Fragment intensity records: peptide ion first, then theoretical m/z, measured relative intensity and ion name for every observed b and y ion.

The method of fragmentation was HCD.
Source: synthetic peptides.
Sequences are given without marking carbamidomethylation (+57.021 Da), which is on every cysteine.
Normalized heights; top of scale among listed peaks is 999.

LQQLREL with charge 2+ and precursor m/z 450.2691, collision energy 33
242.150 240 b_2
370.208 30 b_3
384.722 260 b_6^2
417.246 170 y_3
530.330 330 y_4
658.388 999 y_5
768.436 10 b_6
786.447 170 y_6

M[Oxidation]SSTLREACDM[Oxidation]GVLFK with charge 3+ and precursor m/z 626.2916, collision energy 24
147.113 176 y_1
235.075 411 b_2
294.181 118 y_2
407.265 118 y_3
446.713 59 b_8^2
493.228 118 y_8^2
563.355 118 y_5
671.318 176 y_11^2
710.391 118 y_6
727.860 176 y_12^2
778.384 529 y_13^2
792.347 59 b_14^2
821.900 999 y_14^2
825.417 176 y_7
865.416 646 y_15^2
985.448 118 y_8

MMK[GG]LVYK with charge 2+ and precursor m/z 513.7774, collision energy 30
147.113 450 y_1
263.088 150 b_2
310.176 609 y_2
382.737 30 y_5^2
409.245 260 y_3
448.257 200 y_6^2
505.226 180 b_3
522.329 370 y_4
717.379 130 b_5
764.466 999 y_5
880.442 60 b_6
895.507 689 y_6

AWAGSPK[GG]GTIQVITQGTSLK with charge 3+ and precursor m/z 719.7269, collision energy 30
147.113 80 y_1
258.124 749 b_2
260.197 30 y_2
329.161 110 b_3
347.229 60 y_3
367.706 30 y_7^2
386.182 50 b_4
424.248 30 y_8^2
448.277 50 y_4
473.214 80 b_5
505.298 170 y_5
606.312 40 b_11^2
633.357 150 y_6
655.846 30 b_12^2
734.404 519 y_7
794.457 20 y_14^2
842.983 999 y_15^2
847.488 539 y_8
886.499 100 y_16^2
915.010 60 y_17^2
946.557 320 y_9
950.529 220 y_18^2
970.474 50 b_9
1074.615 250 y_10
1083.558 60 b_10
1187.699 70 y_11
1211.617 30 b_11
1288.747 30 y_12
1345.769 130 y_13

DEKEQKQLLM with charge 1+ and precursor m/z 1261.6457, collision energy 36
245.077 135 b_2
263.142 40 y_2
373.172 324 b_3
502.214 999 b_4
630.273 716 b_5
632.380 446 y_5
758.368 554 b_6
760.439 67 y_6
886.427 324 b_7
889.481 122 y_7
999.511 351 b_8
1112.595 108 b_9

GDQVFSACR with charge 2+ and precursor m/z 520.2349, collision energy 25
173.056 70 b_2
175.119 20 y_1
301.114 410 b_3
320.647 40 y_5^2
335.150 40 y_2
400.183 150 b_4
406.187 100 y_3
434.211 50 y_7^2
493.219 340 y_4
547.251 30 b_5
634.283 10 b_6
640.287 999 y_5
739.356 310 y_6
867.414 30 y_7

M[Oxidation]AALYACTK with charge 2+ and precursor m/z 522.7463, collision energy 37
147.113 160 y_1
219.080 999 b_2
248.160 330 y_2
290.117 509 b_3
403.201 40 b_4
408.191 619 y_3
479.228 739 y_4
642.292 699 y_5
755.376 430 y_6
826.413 420 y_7
897.450 120 y_8

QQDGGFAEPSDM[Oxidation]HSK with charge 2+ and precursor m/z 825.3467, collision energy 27
234.145 40 y_2
257.124 60 b_2
371.204 30 y_3
372.151 20 b_3
486.194 10 b_5
518.239 50 y_4
633.263 40 b_6
720.298 20 y_6
752.294 10 b_14^2
817.351 999 y_7
833.342 50 b_8
946.393 100 y_8
1017.427 130 b_10
1164.499 30 y_10
1221.521 20 y_11
1278.542 50 y_12
1393.569 70 y_13

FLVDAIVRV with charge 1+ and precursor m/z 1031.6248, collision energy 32
261.160 70 b_2
274.187 30 y_2
360.228 30 b_3
373.256 40 y_3
475.255 70 b_4
486.340 20 y_4
546.292 240 b_5
557.377 999 y_5
659.376 100 b_6
672.404 30 y_6
758.445 30 b_7
884.556 10 y_8
914.546 140 b_8

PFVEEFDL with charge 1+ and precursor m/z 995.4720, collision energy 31
245.128 999 b_2
344.197 529 b_3
394.197 50 y_3
473.239 400 b_4
602.282 360 b_5
749.350 110 b_6
864.377 160 b_7

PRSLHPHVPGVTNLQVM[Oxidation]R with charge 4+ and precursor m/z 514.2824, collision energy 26
175.119 70 y_1
211.115 20 y_3^2
275.144 40 y_4^2
322.154 140 y_2
331.686 90 y_5^2
344.698 30 b_6^2
388.708 20 y_6^2
393.224 10 b_11^3
413.228 80 b_7^2
421.223 679 y_3
426.907 80 b_12^3
439.232 50 y_7^2
462.762 340 b_8^2
464.921 50 b_13^3
502.616 110 b_14^3
539.799 430 b_10^2
545.302 20 b_15^3
549.281 679 y_4
589.333 739 b_11^2
591.336 180 b_5
639.857 150 b_12^2
662.365 190 y_5
696.878 999 b_13^2
753.420 170 b_14^2
776.408 130 y_6
817.450 40 b_15^2
825.448 20 b_7
877.456 20 y_7
924.516 170 b_8

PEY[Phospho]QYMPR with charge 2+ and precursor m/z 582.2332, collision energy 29
175.119 90 y_1
227.103 400 b_2
272.172 619 y_2
403.212 230 y_3
470.132 250 b_3
566.276 260 y_4
598.191 160 b_4
694.334 240 y_5
761.254 170 b_5
892.295 100 b_6
937.364 999 y_6
1066.406 669 y_7

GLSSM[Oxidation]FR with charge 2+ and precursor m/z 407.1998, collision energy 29
171.113 364 b_2
175.119 243 y_1
258.145 54 b_3
278.631 54 y_4^2
322.147 40 y_5^2
322.187 149 y_2
469.223 149 y_3
556.255 257 y_4
643.287 999 y_5